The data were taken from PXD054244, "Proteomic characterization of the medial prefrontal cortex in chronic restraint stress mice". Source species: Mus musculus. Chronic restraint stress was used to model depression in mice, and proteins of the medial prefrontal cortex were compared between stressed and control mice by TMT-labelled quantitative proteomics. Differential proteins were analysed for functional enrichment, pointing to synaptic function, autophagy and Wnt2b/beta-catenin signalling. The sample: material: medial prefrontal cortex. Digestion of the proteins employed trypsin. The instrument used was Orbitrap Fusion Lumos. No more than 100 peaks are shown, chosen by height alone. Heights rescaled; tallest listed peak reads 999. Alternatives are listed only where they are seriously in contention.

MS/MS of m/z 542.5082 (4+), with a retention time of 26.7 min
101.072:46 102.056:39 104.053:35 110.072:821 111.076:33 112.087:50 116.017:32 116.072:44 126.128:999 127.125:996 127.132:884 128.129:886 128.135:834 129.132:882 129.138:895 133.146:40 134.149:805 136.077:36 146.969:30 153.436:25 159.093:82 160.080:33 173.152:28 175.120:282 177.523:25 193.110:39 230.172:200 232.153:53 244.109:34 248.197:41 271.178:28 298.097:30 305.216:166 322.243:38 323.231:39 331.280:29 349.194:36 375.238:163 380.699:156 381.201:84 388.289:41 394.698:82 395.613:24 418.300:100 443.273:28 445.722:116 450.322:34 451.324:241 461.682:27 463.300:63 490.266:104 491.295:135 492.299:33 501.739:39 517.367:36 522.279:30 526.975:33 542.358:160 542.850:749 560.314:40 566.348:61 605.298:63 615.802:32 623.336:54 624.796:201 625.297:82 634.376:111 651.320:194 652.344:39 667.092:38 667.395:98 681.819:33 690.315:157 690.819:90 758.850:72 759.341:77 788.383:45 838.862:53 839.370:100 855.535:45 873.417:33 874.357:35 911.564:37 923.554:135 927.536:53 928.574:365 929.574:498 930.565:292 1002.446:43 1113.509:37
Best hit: (tmtpro)-WC(cam)HMTQEERDDSLR
Probability correct: 99%
Close rivals: nothing close
PTMs: a TMTpro tag on the N-terminus and carbamidomethylation on C2
Molecular formula: C83[13C]7H140N26[15N]2O30S2
Monoisotopic mass: 2165.9907 Da
Error: +6.0 ppm
Matched intensity: 71%
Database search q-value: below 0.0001
Order taken from the database: T5-E7, E8-R9, S12-L13
Peak annotations:
ion	m/z
y1	175.120
y3	375.238
y4	490.266
y5	605.298
y7²⁺	445.722
y10²⁺	624.796
y11²⁺	690.315
y12²⁺	758.850
y13²⁺	838.862
b1	491.295
b2	651.320
b3	788.383
b3²⁺	394.698
b10²⁺	839.370
y2-NH3	271.178
y7-NH3	873.417
y10-H2O²⁺	615.802
b5-H2O	1002.446
b5-H2O²⁺	501.739
a1	463.300
a2	623.336
C(cam)H internal	298.097
imm(Q)	101.072
imm(E)	102.056
imm(M)	104.053
imm(H)	110.072
imm(R-NH3)	112.087
imm(W)	159.093
cleaved tag	305.216
reporter ion	126.128
reporter ion	127.125
reporter ion	127.132
reporter ion	128.129
reporter ion	128.135
reporter ion	129.132
reporter ion	129.138
reporter ion	133.146
reporter ion	134.149
imm(H) M+1	111.076
b1 M+1	492.299
y10²⁺ M+1	625.297
y11²⁺ M+1	690.819